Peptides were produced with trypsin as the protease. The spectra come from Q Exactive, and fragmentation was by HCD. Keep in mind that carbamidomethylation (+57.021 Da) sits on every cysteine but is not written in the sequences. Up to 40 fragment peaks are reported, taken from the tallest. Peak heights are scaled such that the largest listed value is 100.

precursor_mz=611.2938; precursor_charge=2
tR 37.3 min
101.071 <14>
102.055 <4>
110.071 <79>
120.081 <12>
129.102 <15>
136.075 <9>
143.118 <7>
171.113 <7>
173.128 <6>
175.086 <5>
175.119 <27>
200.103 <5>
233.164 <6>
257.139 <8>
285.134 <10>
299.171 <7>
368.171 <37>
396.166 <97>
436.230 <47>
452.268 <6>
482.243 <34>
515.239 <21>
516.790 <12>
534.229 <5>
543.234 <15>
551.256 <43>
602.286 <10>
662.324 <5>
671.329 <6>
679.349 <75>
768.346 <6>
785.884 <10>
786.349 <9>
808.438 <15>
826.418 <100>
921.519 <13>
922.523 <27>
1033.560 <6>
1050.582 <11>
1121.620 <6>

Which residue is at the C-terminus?
The residue is arginine (R).

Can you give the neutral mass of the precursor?
1220.573 Da; that is (m/z − 1.00728) times 2.

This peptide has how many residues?
The peptide is 9 residues long.

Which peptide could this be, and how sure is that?
[-17.0265]-QFHFKDFNR
Match probability: 0.99
Runners-up: none

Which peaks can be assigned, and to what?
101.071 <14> Imm-Q
102.055 <4> ?
110.071 <79> Imm-H
120.081 <12> Imm-F
129.102 <15> ?
136.075 <9> ?
143.118 <7> ?
171.113 <7> ?
173.128 <6> ?
175.086 <5> ?
175.119 <27> y1+
200.103 <5> ?
233.164 <6> ?
257.139 <8> internal FH-CO
285.134 <10> internal FH
299.171 <7> ?
368.171 <37> a3+
396.166 <97> b3+
436.230 <47> y3+
452.268 <6> ?
482.243 <34> y7++
515.239 <21> a4+
516.790 <12> ?
534.229 <5> y4-NH3+
543.234 <15> b4+
551.256 <43> y4+
602.286 <10> prec-H2O++
662.324 <5> y5-NH3+
671.329 <6> b5+
679.349 <75> y5+
768.346 <6> b6-H2O+
785.884 <10> ?
786.349 <9> b6+
808.438 <15> ?
826.418 <100> y6+
921.519 <13> ?
922.523 <27> ?
1033.560 <6> ?
1050.582 <11> ?
1121.620 <6> ?

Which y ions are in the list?
y1, y3, y4, y5, y6 and y7.

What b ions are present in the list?
b3, b4, b5 and b6.

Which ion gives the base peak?
The ion y6+ accounts for m/z 826.418: the last 6 residues (FKDFNR), charge 1+.